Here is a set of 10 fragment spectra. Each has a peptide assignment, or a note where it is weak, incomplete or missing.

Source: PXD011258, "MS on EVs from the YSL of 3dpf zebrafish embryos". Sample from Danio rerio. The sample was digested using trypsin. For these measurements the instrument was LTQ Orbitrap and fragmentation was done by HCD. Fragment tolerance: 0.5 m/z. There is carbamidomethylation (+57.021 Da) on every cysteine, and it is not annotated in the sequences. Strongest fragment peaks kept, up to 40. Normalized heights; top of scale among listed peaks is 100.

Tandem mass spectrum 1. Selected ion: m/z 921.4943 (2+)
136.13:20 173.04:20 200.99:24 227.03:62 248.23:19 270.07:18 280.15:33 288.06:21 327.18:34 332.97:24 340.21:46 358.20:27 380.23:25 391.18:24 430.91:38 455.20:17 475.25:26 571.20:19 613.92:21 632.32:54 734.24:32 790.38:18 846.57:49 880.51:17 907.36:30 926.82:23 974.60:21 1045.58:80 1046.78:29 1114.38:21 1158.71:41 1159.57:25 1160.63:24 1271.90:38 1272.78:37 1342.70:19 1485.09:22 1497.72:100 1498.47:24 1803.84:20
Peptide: SSGLPEILAQTIPASMAR (prob. 0.90)
Backbone bonds with an ion: 7 of 17; Residues the ladder does not order: S1-L4, P5-E6, T11-I12, P13-R18
Peak labels: 1497.72 [y(14)], 1045.58 [y(10)], 632.32 [y(6)], 846.57 [y(8)], 1158.71 [y(11)], 1271.90 [y(12)], 1272.78 [y(12) isotope], 327.18 [b(4)-H2O], 1046.78 [y(10) isotope], 1159.57 [y(11) isotope], 974.60 [y(9)], 571.20 [b(6)]

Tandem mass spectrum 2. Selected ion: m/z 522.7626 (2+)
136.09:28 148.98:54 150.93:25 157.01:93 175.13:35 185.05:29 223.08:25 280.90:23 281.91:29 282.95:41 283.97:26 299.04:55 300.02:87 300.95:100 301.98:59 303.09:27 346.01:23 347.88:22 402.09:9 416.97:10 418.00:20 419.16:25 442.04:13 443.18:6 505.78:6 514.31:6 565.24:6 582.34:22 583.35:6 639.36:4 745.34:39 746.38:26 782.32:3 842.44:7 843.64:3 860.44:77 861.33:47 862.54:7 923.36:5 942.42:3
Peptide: ALDYYMLR (prob. 0.90)
Backbone bonds with an ion: 5 of 7; Residues the ladder does not order: A1-L2, M6-L7
Peak labels: 157.01 [a(2)], 300.02 [b(3)], 860.44 [y(6)], 861.33 [y(6) isotope], 745.34 [y(5)], 175.13 [y(1)], 185.05 [b(2)], 136.09 [Imm-Y], 419.16 [y(3)], 582.34 [y(4)], 402.09 [y(3)-NH3], 565.24 [y(4)-NH3], 583.35 [y(4) isotope]

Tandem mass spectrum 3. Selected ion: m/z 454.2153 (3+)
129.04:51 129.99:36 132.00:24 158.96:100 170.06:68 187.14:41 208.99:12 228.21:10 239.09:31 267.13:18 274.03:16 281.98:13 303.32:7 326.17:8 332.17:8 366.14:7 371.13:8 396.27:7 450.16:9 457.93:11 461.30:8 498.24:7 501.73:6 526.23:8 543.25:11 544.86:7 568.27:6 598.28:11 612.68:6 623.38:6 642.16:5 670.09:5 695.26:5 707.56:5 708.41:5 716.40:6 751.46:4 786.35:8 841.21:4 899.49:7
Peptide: no confident match

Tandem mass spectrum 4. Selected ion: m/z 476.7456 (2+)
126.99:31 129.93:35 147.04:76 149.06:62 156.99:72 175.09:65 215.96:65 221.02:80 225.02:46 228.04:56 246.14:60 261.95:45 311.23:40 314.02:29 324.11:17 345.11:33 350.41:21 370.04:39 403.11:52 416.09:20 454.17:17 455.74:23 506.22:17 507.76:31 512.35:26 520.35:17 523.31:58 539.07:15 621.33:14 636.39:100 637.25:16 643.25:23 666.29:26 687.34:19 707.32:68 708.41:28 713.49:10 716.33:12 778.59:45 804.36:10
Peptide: SSAAIFNSR (prob. 0.95)
Backbone bonds with an ion: 4 of 8; Residues the ladder does not order: F6-R9
Peak labels: 636.39 [y(5)], 147.04 [a(2)], 156.99 [b(2)-H2O or y(1)-H2O], 707.32 [y(6)], 175.09 [y(1) or b(2)], 246.14 [b(3)], 523.31 [y(4)], 228.04 [b(3)-H2O], 261.95 [y(2) or y(4)++], 778.59 [y(7)], 708.41 [y(6) isotope], 506.22 [y(4)-NH3], 637.25 [y(5) isotope]

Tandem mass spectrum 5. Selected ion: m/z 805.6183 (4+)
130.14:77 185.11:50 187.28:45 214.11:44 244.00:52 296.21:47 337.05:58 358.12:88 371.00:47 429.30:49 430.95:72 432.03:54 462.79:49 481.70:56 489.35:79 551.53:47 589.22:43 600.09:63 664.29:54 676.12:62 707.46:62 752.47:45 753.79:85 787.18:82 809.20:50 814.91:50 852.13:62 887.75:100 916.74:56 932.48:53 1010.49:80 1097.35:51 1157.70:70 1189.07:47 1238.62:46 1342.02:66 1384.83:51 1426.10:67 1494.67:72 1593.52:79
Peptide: no confident match

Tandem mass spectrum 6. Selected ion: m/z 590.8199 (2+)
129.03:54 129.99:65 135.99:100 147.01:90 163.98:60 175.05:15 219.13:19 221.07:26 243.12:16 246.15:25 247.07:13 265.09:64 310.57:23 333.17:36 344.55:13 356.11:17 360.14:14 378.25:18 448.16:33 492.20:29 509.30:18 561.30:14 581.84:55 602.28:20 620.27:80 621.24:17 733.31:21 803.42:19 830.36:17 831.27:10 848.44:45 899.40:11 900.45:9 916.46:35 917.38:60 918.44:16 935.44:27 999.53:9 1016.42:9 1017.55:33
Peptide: YISKQLDWK (prob. 0.85)
Backbone bonds with an ion: 6 of 8; Residues the ladder does not order: I2-K4
Peak labels: 147.01 [y(1)], 620.27 [b(5)], 129.99 [y(1)-NH3], 581.84 [prec-H2O++], 129.03 [y(1)-H2O], 848.44 [b(7)], 333.17 [y(2)], 1017.55 [y(8)], 448.16 [y(3)], 492.20 [b(4)], 310.57 [b(5)++], 733.31 [b(6)], 602.28 [b(5)-H2O], 830.36 [b(7)-H2O], 621.24 [b(5) isotope], 561.30 [y(4)], 831.27 [b(7)-H2O isotope], 999.53 [y(8)-H2O], 1016.42 [b(8)-H2O]

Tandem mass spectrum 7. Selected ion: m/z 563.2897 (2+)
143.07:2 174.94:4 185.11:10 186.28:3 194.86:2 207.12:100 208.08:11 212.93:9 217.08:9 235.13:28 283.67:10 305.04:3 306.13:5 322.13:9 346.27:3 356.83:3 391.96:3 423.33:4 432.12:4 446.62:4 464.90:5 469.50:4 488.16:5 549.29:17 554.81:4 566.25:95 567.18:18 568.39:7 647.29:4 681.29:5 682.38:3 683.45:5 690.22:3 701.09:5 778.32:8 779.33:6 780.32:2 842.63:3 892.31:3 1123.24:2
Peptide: SFLPDPFFR (prob. 0.99)
Backbone bonds with an ion: 6 of 8; Residues the ladder does not order: S1-F2, P6-F7
Peak labels: 207.12 [a(2)], 566.25 [y(4)], 235.13 [b(2)], 567.18 [y(4) isotope], 549.29 [y(4)-NH3], 283.67 [y(4)++], 217.08 [b(2)-H2O], 322.13 [y(2)], 778.32 [y(6)], 681.29 [y(5)], 174.94 [y(1)], 305.04 [y(2)-NH3]

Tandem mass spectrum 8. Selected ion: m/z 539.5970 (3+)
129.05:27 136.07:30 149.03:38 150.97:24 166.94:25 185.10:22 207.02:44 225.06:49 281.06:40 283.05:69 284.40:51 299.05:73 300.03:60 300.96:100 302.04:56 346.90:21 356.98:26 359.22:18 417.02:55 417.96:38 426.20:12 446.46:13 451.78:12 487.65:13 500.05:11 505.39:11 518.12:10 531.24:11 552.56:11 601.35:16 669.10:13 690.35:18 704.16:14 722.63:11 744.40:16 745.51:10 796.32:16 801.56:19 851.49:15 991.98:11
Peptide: unassigned

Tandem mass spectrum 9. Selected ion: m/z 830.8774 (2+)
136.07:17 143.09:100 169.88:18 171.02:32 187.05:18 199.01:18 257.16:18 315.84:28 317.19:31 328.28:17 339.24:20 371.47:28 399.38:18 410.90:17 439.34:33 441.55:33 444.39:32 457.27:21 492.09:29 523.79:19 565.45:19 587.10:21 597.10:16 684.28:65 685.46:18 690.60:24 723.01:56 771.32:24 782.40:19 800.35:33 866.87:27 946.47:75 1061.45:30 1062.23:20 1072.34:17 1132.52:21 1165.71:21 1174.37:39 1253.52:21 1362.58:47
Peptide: AVQGMLDFDYVCSR (prob. 0.90)
Backbone bonds with an ion: 6 of 13; Residues the ladder does not order: A1-V2, G4-M5, F8-D9, Y10-R14
Peak labels: 143.09 [a(2)], 946.47 [y(7)], 684.28 [y(5)], 1362.58 [y(11)], 1174.37 [y(9)], 171.02 [b(2)], 1061.45 [y(8)], 339.24 [b(4)-NH3], 782.40 [y(6)-NH3], 685.46 [y(5) isotope], 136.07 [Imm-Y], 328.28 [a(4)]

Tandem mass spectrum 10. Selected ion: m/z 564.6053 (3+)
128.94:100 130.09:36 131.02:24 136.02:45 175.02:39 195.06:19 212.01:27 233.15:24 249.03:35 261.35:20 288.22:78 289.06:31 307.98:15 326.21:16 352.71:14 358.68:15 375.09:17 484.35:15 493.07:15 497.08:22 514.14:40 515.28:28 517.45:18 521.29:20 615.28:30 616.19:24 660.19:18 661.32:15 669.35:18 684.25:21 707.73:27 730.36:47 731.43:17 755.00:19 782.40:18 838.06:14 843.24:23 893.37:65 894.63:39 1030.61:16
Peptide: IFEGNTHYDTPEIR (prob. 0.98)
Backbone bonds with an ion: 6 of 13; Residues the ladder does not order: I1-H7, P11-E12
Peak labels: 288.22 [y(2)], 893.37 [y(7)], 730.36 [y(6)], 136.02 [Imm-Y], 514.14 [y(4)], 175.02 [y(1)], 615.28 [y(5)], 707.73 [y(12)-NH3++ or y(12)-H2O++], 233.15 [a(2)], 731.43 [y(6) isotope]